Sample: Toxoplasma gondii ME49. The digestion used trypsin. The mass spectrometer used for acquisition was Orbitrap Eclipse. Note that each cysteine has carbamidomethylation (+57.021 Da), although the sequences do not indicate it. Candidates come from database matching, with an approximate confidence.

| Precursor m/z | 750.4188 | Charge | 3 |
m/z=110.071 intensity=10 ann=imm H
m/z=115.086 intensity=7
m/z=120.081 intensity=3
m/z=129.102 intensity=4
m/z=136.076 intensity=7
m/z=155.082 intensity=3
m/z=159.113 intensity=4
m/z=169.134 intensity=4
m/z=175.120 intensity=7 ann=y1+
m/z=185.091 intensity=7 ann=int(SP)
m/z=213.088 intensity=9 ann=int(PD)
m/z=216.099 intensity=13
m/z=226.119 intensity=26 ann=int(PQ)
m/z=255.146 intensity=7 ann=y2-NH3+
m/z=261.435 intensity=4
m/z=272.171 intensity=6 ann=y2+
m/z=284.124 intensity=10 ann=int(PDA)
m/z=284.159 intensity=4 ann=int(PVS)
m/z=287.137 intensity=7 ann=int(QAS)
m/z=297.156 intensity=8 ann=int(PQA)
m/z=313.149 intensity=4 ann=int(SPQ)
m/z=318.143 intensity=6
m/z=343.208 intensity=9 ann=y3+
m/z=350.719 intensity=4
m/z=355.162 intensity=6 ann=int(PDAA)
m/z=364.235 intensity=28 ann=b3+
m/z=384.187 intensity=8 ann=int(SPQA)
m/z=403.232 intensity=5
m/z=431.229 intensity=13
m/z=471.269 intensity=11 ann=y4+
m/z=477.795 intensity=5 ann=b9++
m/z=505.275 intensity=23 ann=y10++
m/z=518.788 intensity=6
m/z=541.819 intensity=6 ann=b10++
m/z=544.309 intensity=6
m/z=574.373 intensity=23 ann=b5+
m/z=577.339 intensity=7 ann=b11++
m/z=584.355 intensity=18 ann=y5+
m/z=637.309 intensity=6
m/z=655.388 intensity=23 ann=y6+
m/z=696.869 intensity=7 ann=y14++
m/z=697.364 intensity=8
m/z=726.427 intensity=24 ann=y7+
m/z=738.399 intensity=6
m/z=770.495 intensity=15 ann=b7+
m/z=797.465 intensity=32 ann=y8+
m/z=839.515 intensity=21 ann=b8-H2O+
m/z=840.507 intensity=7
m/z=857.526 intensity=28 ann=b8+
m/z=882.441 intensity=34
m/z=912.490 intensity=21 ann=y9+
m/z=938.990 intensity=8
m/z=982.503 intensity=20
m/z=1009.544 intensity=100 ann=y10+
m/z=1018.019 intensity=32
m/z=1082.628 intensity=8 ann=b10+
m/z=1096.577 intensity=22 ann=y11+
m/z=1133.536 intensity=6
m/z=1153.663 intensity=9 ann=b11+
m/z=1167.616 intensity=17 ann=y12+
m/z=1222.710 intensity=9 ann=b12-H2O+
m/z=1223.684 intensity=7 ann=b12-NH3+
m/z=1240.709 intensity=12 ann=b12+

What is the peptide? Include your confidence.
#1 LLHPLPVSPQASPDAAALQAPR	near certain, 99%

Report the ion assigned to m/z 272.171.
That peak, m/z 272.171, is y2+: the last 2 residues (PR), charge 1+.